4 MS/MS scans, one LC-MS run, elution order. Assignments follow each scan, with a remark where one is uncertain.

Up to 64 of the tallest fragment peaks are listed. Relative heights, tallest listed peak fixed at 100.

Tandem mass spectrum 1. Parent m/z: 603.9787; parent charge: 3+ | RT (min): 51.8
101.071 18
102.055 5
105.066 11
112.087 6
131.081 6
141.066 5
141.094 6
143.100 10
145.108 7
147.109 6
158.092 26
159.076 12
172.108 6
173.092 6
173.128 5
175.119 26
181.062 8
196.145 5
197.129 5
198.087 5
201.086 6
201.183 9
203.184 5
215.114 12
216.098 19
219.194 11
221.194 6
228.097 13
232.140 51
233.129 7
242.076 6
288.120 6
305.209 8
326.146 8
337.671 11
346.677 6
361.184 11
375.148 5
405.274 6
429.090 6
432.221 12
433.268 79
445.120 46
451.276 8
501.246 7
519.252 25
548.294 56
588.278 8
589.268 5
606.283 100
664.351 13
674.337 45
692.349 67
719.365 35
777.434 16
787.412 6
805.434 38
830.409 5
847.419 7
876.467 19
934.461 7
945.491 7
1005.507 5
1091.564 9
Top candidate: [iTRAQ8plex]-QN[Deamidated]GSLASQISSAEGR
Certainty: 98%
Close rivals: none found
Molecular formula: C66[13C]7H124N23[15N]O29
Precursor mass error: -1.6 ppm
Share of listed intensity explained: 79%
Residues whose order the peaks leave open: G3-S4
Interpreted peaks:
101.071 18 immonium Q
102.055 5 immonium E
105.066 11 ?
112.087 6 immonium R-NH3
131.081 6 int(AS-CO)
141.066 5 int(AS-H2O)
141.094 6 ?
143.100 10 ?
145.108 7 ?
147.109 6 ?
158.092 26 y1-NH3
159.076 12 int(AS)
172.108 6 ?
173.092 6 int(AE-CO)
173.128 5 ?
175.119 26 y1
181.062 8 ?
196.145 5 ?
197.129 5 ?
198.087 5 int(SQ-H2O)
201.086 6 int(AE)
201.183 9 ?
203.184 5 ?
215.114 12 y2-NH3
216.098 19 int(SQ)
219.194 11 ?
221.194 6 ?
228.097 13 ?
232.140 51 y2
233.129 7 ?
242.076 6 ?
288.120 6 int(SAE)
305.209 8 whole tag
326.146 8 ?
337.671 11 ?
346.677 6 ?
361.184 11 y3
375.148 5 int(SSAE)
405.274 6 a1
429.090 6 ?
432.221 12 y4
433.268 79 b1
445.120 46 ?
451.276 8 ?
501.246 7 y5-H2O
519.252 25 y5
548.294 56 b2
588.278 8 ?
589.268 5 y6-NH3
606.283 100 y6
664.351 13 a4
674.337 45 b4-H2O
692.349 67 b4
719.365 35 y7
777.434 16 a5
787.412 6 b5-H2O
805.434 38 b5
830.409 5 y8-NH3
847.419 7 y8
876.467 19 b6
934.461 7 y9
945.491 7 b7-H2O
1005.507 5 y10
1091.564 9 b8

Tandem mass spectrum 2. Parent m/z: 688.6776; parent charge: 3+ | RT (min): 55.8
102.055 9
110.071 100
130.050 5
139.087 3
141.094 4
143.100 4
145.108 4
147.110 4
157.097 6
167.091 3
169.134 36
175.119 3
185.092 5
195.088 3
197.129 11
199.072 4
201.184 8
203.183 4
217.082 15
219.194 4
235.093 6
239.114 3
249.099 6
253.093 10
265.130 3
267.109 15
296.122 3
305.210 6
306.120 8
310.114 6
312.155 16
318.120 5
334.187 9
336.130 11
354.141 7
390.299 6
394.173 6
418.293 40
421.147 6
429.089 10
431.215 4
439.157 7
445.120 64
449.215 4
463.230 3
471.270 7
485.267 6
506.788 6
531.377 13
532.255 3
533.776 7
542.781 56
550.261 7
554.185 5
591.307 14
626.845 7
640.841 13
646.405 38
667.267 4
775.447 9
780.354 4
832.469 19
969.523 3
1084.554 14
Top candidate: [iTRAQ8plex]-LLDEGHDPVHESPVDT
Certainty: 99%
Close rivals: none found
Molecular formula: C82[13C]7H138N23[15N]O32
Precursor mass error: -0.2 ppm
Share of listed intensity explained: 74%
Protein: Secretogranin-1 (Chgb, O35314)
Position in protein: 435-450
Residues whose order the peaks leave open: H10-S12, P13-V14, D15-T16
Interpreted peaks:
102.055 9 y1-H2O
110.071 100 immonium H
130.050 5 ?
139.087 3 ?
141.094 4 ?
143.100 4 ?
145.108 4 ?
147.110 4 ?
157.097 6 int(SP-CO)
167.091 3 int(GH-CO)
169.134 36 int(PV-CO)
175.119 3 ?
185.092 5 int(SP)
195.088 3 int(GH)
197.129 11 int(PV)
199.072 4 ?
201.184 8 ?
203.183 4 ?
217.082 15 y2-H2O
219.194 4 ?
235.093 6 y2
239.114 3 int(HE-CO)
249.099 6 int(HE-H2O)
253.093 10 int(HD)
265.130 3 ?
267.109 15 int(HE)
296.122 3 ?
305.210 6 whole tag
306.120 8 ?
310.114 6 int(GHD)
312.155 16 int(DPV)
318.120 5 ?
334.187 9 int(PVH)
336.130 11 int(HES-H2O)
354.141 7 int(HES)
390.299 6 a1
394.173 6 ?
418.293 40 b1
421.147 6 ?
429.089 10 ?
431.215 4 y4
439.157 7 int(DEGH)
445.120 64 ?
449.215 4 int(HDPV)
463.230 3 int(PVHE)
471.270 7 ?
485.267 6 b6(2+)
506.788 6 ?
531.377 13 b2
532.255 3 ?
533.776 7 b7-H2O(2+)
542.781 56 b7(2+)
550.261 7 int(PVHES)
554.185 5 ?
591.307 14 b8(2+)
626.845 7 ?
640.841 13 b9(2+)
646.405 38 b3
667.267 4 ?
775.447 9 b4
780.354 4 ?
832.469 19 b5
969.523 3 b6
1084.554 14 b7

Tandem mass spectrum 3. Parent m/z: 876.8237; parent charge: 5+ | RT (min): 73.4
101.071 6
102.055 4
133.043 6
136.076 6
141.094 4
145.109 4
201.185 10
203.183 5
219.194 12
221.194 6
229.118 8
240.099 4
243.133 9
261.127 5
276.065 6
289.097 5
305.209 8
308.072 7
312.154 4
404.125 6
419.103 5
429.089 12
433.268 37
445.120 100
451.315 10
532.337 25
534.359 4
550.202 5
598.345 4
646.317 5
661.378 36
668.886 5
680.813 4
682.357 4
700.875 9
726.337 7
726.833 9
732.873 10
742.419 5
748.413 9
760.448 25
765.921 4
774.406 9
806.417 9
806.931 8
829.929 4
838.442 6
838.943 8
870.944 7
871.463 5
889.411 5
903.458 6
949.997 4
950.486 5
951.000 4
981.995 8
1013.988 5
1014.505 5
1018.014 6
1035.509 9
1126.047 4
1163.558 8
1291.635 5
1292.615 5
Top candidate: [iTRAQ8plex]-QVEVDC[Carbamidomethyl]QQC[Carbamidomethyl]M[Oxidation]LEILDTAGTEQFTAMRDLYM[Dioxidation]K[iTRAQ8plex]
Certainty: 30%
Close rivals: [iTRAQ8plex]-QVEVDC[Carbamidomethyl]QQC[Carbamidomethyl]M[Oxidation]LEILDTAGTEQFTAM[Dioxidation]RDLYMK[iTRAQ8plex] (confidence 5%)
Positional isomers that this scan does not fully resolve.
Interpreted peaks, taking the likeliest candidate:
101.071 6 immonium Q
102.055 4 immonium E
133.043 6 immonium C(cam)
136.076 6 immonium Y
141.094 4 ?
145.109 4 ?
201.185 10 ?
203.183 5 ?
219.194 12 ?
221.194 6 ?
229.118 8 ?
240.099 4 ?
243.133 9 ?
261.127 5 ?
276.065 6 ?
289.097 5 ?
305.209 8 whole tag
308.072 7 ?
312.154 4 ?
404.125 6 int(DC[Carbamidomethyl]Q)
419.103 5 ?
429.089 12 ?
433.268 37 b1
445.120 100 ?
451.315 10 y1
532.337 25 b2
534.359 4 ?
550.202 5 int(C[Carbamidomethyl]M[Oxidation]LE)
598.345 4 ?
646.317 5 ?
661.378 36 b3
668.886 5 ?
680.813 4 ?
682.357 4 y8(2+)
700.875 9 ?
726.337 7 ?
726.833 9 ?
732.873 10 y9(2+)
742.419 5 ?
748.413 9 ?
760.448 25 b4
765.921 4 ?
774.406 9 ?
806.417 9 y10(2+)
806.931 8 y10(2+) 13C
829.929 4 ?
838.442 6 ?
838.943 8 ?
870.944 7 ?
871.463 5 ?
889.411 5 ?
903.458 6 ?
949.997 4 ?
950.486 5 ?
951.000 4 ?
981.995 8 ?
1013.988 5 y14(2+)
1014.505 5 y14(2+) 13C
1018.014 6 ?
1035.509 9 b6
1126.047 4 ?
1163.558 8 b7
1291.635 5 b8
1292.615 5 ?

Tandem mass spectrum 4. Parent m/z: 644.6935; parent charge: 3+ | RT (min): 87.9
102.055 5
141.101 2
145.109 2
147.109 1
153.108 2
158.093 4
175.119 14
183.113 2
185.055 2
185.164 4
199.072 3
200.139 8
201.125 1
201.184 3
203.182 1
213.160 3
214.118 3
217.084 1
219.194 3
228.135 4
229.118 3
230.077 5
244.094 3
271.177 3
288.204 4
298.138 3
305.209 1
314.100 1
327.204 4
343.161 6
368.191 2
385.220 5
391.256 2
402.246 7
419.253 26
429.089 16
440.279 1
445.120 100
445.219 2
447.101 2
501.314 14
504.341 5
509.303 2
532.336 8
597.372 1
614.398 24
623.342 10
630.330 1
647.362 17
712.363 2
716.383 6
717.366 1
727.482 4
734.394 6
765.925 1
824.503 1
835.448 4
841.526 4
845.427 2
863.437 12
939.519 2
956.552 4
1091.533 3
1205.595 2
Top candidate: [iTRAQ8plex]-NLN[Deamidated]SEIDNILVNLR
Certainty: 99%
Close rivals: none found
Molecular formula: C76[13C]7H142N23[15N]O28
Precursor mass error: -2.3 ppm
Share of listed intensity explained: 59%
Protein: Trifunctional enzyme subunit alpha, mitochondrial (Hadha, Q64428)
Position in protein: 647-660
Residues whose order the peaks leave open: none
Interpreted peaks:
102.055 5 immonium E
141.101 2 ?
145.109 2 ?
147.109 1 ?
153.108 2 ?
158.093 4 y1-NH3
175.119 14 y1
183.113 2 ?
185.055 2 ?
185.164 4 int(LV-CO)
199.072 3 int(SE-H2O)
200.139 8 int(NI-CO)
201.125 1 int(LN[Deamidated]-CO)
201.184 3 ?
203.182 1 ?
213.160 3 int(LV)
214.118 3 int(VN)
217.084 1 int(SE)
219.194 3 ?
228.135 4 int(NI)
229.118 3 int(LN[Deamidated])
230.077 5 int(DN)
244.094 3 ?
271.177 3 y2-NH3
288.204 4 y2
298.138 3 ?
305.209 1 whole tag
314.100 1 ?
327.204 4 int(LVN)
343.161 6 int(IDN)
368.191 2 ?
385.220 5 y3-NH3
391.256 2 a1
402.246 7 y3
419.253 26 b1
429.089 16 ?
440.279 1 int(NILV)
445.120 100 ?
445.219 2 ?
447.101 2 ?
501.314 14 y4
504.341 5 a2
509.303 2 ?
532.336 8 b2
597.372 1 y5-NH3
614.398 24 y5
623.342 10 ?
630.330 1 ?
647.362 17 b3
712.363 2 ?
716.383 6 b4-H2O
717.366 1 b4-NH3
727.482 4 y6
734.394 6 b4
765.925 1 ?
824.503 1 y7-NH3
835.448 4 a5
841.526 4 y7
845.427 2 b5-H2O
863.437 12 b5
939.519 2 y8-NH3
956.552 4 y8
1091.533 3 ?
1205.595 2 b8

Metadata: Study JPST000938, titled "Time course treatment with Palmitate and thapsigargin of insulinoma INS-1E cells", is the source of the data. The sample was taken from Rattus rattus. Recorded for this sample: material: INS-1E insulinoma cells; strain: INS-1E. The protease used was trypsin. Acquisition: HCD on LTQ Orbitrap Velos.